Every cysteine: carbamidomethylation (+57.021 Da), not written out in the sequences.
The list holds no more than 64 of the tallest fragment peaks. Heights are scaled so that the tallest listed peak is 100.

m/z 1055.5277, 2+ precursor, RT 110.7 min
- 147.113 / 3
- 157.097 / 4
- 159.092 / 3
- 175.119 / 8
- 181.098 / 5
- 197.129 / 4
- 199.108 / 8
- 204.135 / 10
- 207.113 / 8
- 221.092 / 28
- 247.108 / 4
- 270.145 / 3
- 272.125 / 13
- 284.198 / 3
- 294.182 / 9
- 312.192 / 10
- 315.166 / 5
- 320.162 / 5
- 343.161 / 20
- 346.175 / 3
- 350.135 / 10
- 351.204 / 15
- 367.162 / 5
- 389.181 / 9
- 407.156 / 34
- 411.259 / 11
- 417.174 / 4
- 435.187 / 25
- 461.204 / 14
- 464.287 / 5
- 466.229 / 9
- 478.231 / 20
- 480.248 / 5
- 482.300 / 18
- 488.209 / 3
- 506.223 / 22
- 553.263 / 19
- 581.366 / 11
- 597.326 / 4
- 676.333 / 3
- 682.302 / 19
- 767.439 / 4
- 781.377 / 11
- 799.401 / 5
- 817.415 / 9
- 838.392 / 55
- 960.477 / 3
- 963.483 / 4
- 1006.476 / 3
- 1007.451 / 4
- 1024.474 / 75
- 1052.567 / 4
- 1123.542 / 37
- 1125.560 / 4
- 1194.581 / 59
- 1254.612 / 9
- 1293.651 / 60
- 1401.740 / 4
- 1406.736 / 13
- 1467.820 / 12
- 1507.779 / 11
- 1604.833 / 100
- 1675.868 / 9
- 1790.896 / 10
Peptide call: YGVDAPTIVAVWGVESDFGK, probability 99%
Formula: C98H144N22O30; Share of listed intensity explained: 86%; Residues whose order the peaks leave open: Y1-G2
Annotation: 147.113: y1, 157.097: internal GV, 159.092: imm(W), 181.098: internal PT-H2O, 199.108: internal PT, 204.135: y2, 221.092: b2, 270.145: internal APT, 272.125: internal GVD, 284.198: internal IVA, 294.182: internal PTI-H2O, 312.192: internal PTI, 320.162: b3, 343.161: internal GVDA, 350.135: internal SDF, 351.204: y3, 407.156: internal SDFG, 411.259: internal PTIV, 417.174: b4-H2O, 435.187: b4, 466.229: y4, 478.231: a5, 482.300: internal PTIVA, 488.209: b5-H2O, 506.223: b5, 553.263: y5, 581.366: internal PTIVAV, 682.302: y6, 781.377: y7, 799.401: b8-H2O, 817.415: b8, 838.392: y8, 1007.451: y9-NH3, 1024.474: y9, 1123.542: y10, 1194.581: y11, 1293.651: y12, 1406.736: y13, 1507.779: y14, 1604.833: y15, 1675.868: y16, 1790.896: y17

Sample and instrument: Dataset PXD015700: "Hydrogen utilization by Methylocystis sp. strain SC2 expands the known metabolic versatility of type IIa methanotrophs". Organism(s): Methylocystis hydrogenophila. Conditions of this sample: strain: SC2; material: cells. Digestion of the proteins employed trypsin. Instrument | Q Exactive.